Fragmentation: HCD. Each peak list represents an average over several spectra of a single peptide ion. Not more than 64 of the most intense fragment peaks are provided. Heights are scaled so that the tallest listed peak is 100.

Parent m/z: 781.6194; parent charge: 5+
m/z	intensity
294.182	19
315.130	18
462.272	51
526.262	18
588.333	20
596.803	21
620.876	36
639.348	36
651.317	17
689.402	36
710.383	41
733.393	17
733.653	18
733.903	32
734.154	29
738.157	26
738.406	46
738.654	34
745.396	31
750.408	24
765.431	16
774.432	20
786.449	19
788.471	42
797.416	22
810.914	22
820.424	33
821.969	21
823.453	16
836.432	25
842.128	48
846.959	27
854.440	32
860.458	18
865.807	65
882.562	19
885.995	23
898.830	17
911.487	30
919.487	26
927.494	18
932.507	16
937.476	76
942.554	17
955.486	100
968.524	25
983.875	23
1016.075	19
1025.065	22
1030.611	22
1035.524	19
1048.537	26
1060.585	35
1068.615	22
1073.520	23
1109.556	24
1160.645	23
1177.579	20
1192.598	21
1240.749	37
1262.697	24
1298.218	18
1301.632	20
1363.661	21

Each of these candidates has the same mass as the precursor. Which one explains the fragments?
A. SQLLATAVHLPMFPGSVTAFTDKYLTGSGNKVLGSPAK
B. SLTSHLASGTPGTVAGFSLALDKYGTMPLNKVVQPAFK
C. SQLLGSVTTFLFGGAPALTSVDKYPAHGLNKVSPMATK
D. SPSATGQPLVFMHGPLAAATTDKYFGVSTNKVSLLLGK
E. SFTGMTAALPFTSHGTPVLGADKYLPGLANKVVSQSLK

SLTSHLASGTPGTVAGFSLALDKYGTMPLNKVVQPAFK (B).

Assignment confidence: 99%
Assigned peaks: {"294.182": "y2", "462.272": "y4", "689.402": "y6", "788.471": "y7", "1030.611": "y9", "1240.749": "y11", "620.876": "y11 2+", "765.431": "y14 2+", "846.959": "y15 2+", "968.524": "y17 2+", "1025.065": "y18 2+", "1060.585": "y19 2+", "1160.645": "y21 2+", "1262.697": "y23 2+", "842.128": "y23 3+", "1298.218": "y24 2+", "865.807": "y24 3+", "898.830": "y25 3+", "932.507": "y26 3+", "983.875": "y28 3+", "526.262": "b5", "639.348": "b6", "710.383": "b7", "797.416": "b8", "854.440": "b9", "955.486": "b10", "1109.556": "b12", "836.432": "b18 2+", "937.476": "b10-H2O", "1192.598": "b13-H2O", "596.803": "b13-H2O 2+", "919.487": "b20-H2O 2+", "927.494": "a10"}